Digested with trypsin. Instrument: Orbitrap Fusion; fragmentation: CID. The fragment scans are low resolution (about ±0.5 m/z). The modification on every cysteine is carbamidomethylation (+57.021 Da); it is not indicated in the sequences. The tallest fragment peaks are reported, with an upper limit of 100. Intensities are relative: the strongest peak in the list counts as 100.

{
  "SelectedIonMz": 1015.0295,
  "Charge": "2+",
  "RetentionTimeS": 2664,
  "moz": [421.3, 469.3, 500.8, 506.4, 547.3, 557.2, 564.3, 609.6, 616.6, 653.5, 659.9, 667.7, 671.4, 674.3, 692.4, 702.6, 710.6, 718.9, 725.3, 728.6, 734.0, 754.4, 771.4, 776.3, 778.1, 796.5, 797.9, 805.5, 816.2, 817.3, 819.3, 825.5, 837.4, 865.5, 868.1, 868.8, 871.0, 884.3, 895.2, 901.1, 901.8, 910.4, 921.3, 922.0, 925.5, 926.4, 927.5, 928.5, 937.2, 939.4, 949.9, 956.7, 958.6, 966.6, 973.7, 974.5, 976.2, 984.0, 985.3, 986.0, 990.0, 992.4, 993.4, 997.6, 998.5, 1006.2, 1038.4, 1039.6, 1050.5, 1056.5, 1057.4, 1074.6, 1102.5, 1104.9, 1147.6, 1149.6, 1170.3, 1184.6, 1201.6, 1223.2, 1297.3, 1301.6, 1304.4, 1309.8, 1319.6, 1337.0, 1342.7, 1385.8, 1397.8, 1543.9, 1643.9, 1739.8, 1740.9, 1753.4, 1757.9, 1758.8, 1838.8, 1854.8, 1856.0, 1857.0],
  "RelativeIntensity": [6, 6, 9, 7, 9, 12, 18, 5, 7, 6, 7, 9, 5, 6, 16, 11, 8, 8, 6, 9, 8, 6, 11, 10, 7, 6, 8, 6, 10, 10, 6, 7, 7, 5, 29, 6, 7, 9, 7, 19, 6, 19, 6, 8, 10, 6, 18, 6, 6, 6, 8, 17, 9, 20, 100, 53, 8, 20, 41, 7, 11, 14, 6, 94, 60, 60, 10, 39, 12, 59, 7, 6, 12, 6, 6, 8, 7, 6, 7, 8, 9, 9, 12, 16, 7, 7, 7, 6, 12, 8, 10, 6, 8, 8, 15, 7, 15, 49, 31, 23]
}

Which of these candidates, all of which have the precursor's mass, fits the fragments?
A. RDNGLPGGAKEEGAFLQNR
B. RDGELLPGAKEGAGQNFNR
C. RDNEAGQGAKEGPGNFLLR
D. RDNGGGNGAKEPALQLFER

Final answer: D, RDNGGGNGAKEPALQLFER.

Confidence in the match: 99%
Peak annotations: 547.3 -> y4-NH3 | 557.2 -> b6 | 564.3 -> y4 | 671.4 -> b7 | 674.3 -> y5-H2O | 692.4 -> y5 | 771.4 -> a9 | 805.5 -> y6 | 910.4 -> b10-NH3 | 927.5 -> b10 | 928.5 -> b10 M+1 | 973.7 -> y8 | 974.5 -> y8 M+1 | 1006.2 -> precursor-H2O^2 | 1038.4 -> b11-H2O | 1056.5 -> b11 | 1057.4 -> b11 M+1 | 1102.5 -> y9 | 1301.6 -> y11 | 1319.6 -> b14-H2O | 1643.9 -> y16 | 1739.8 -> y17-H2O | 1740.9 -> y17-NH3 | 1757.9 -> y17 | 1758.8 -> y17 M+1 | 1854.8 -> b18 | 1856.0 -> b18 M+1